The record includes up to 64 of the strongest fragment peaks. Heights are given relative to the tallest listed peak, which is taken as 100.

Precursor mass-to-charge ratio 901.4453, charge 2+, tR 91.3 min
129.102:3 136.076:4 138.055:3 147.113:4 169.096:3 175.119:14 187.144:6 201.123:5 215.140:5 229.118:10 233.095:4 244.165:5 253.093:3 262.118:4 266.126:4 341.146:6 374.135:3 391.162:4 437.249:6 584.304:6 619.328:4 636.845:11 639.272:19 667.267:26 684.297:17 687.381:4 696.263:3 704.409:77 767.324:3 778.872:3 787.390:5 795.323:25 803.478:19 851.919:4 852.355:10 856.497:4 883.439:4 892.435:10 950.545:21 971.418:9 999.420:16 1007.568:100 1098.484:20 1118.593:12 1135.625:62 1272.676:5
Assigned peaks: 136.076 is immonium Y, 169.096 is internal-PA, 175.119 is y1+, 201.123 is a2+, 229.118 is b2+, 253.093 is internal-DH, 266.126 is internal-HQ, 437.249 is y3+, 636.845 is y11++, 639.272 is a6+, 667.267 is b6+, 687.381 is y6-NH3+, 704.409 is y6+, 778.872 is y14-NH3++, 787.390 is y14++, 795.323 is b7+, 803.478 is y7+, 851.919 is y15++, 852.355 is b8+, 892.435 is p-H2O++, 950.545 is y8+, 971.418 is a9+, 999.420 is b9+, 1007.568 is y9+, 1098.484 is b10+, 1118.593 is y10-NH3+, 1135.625 is y10+, 1272.676 is y11+
Top hit: VEADDHQGFVPAVYVR [high, 99%]
Modified residues: none
Calculated monoisotopic mass: 1800.8795 Da
Source protein: Spectrin alpha chain, erythrocytic 1 (Spta1, P08032)
Species: Mus musculus
Neutral mass: 1800.876 Da
Order not fixed by the main ion series: A3-D5, P11-V13, Y14-V15

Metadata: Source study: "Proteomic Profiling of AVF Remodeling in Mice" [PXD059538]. The sample is from Mus musculus. Experimental condition: material: inferior vena cava tissue; time: postoperative day 7. The peptides come from proteins digested with trypsin. Spectrometer: Q Exactive HF.